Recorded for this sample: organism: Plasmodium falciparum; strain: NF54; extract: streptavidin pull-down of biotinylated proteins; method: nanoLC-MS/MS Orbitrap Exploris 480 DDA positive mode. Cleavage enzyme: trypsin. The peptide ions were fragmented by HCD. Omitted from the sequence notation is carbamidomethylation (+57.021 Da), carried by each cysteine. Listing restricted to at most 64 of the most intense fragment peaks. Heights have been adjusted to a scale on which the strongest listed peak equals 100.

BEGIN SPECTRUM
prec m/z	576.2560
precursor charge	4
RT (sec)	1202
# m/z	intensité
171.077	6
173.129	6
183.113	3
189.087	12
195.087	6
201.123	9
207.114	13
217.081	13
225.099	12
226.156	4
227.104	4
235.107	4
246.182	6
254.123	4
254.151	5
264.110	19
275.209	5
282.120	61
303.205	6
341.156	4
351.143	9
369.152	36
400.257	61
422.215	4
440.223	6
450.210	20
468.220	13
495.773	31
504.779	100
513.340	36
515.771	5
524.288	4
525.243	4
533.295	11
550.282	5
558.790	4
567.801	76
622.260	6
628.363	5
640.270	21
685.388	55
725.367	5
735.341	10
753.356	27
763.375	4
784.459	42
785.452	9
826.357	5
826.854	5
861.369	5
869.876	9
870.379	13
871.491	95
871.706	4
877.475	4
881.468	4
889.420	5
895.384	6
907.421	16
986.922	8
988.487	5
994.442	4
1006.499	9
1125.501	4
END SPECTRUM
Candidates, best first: {"ISESFSSSTNHMVDETCDKK": "90%"}
Elemental formula: C93H148N26O38S2
Calculated monoisotopic mass: 2300.9889 Da
Mass error: +2.6 ppm
Share of listed intensity explained: 8%
Bonds covered: 8 of 19
Measured neutral mass: 2300.995 Da
Peak labels:
* 275.209 = y2
* 895.384 = y7
* 994.442 = y8
* 1125.501 = y9
* 869.876 = y15^2
* 986.922 = y17^2
* 201.123 = b2
* 826.357 = b15^2
* 861.369 = y15-17^2
* 183.113 = b2-18
* 173.129 = a2
* 826.854 = b15^2 M+1
* 870.379 = y15^2 M+1
Likely interfering peptide: SGHSVGDLPGVK (2+), giving y2 246.182, b3 282.120, y3 303.205, b4 369.152, y4 400.257, b5 468.220, y5 513.340, b6 525.243, y6 628.363, b7 640.270, y7 685.388, b8 753.356, y8 784.459, y9 871.491, b11 1006.499